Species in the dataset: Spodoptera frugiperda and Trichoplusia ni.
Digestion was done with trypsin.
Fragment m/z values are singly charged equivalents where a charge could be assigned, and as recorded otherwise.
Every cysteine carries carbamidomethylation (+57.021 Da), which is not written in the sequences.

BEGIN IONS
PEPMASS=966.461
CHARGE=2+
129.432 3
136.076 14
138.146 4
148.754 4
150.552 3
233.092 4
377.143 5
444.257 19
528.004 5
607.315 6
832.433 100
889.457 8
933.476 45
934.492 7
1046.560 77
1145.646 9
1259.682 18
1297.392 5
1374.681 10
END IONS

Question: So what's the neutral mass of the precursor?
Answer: 1930.907 Da, calculated as (m/z − 1.00728) × 2.

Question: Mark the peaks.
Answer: y7 832.433, y9 1046.560, y8 933.476, y4 444.257, y11 1259.682, imm(Y) 136.076, y12 1374.681, y10 1145.646, y5 607.315, b4-H2O 377.143

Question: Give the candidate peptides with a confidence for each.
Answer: GSYSYDNVLTPQYPTAR, high

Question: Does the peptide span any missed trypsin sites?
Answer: Missed sites: 0.

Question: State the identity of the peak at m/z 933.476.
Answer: m/z 933.476: y8, the last 8 residues (TPQYPTAR), charge 1+.